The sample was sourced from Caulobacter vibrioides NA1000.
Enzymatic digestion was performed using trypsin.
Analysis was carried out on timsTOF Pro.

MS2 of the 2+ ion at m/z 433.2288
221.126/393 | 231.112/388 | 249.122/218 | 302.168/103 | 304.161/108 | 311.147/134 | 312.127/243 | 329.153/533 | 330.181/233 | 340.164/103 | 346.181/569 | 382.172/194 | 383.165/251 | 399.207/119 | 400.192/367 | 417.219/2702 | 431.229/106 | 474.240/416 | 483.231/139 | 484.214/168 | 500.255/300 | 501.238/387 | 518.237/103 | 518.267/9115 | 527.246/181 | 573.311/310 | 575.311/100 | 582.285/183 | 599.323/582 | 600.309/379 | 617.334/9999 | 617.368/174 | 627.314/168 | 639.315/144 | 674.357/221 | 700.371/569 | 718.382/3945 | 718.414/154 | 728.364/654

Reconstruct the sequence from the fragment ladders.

Precursor m/z = 433.2288, charge = 2+, neutral mass = 864.443 Da.

Beginning at water plus a proton (19.018), read the y ions from the C-terminus:
y ion 346.181: +327.163 = a stretch of undetermined residues
y ion 417.219: +71.038 = A
y ion 518.267: +101.048 = T
y ion 617.334: +99.067 = V
y ion 718.382: +101.048 = T
The last y ion falls 147.07 short of MH+, which corresponds to F

What the steps support is FTVTA[gap 327.163]; they leave the rest open.

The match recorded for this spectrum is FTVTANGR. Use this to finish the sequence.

- NGR: calculated 327.166, observed 327.163
Calculated mass 864.445 Da; observed 864.443 Da.

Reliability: 0.99
Annotated peaks:
346.181 y3
417.219 y4
518.267 y5
617.334 y6
718.382 y7
249.122 b2
329.153 y3-NH3
399.207 y4-H2O
400.192 y4-NH3
500.255 y5-H2O
501.238 y5-NH3
599.323 y6-H2O
600.309 y6-NH3
700.371 y7-H2O
231.112 b2-H2O
330.181 b3-H2O
431.229 b4-H2O
221.126 a2
302.168 internal TVT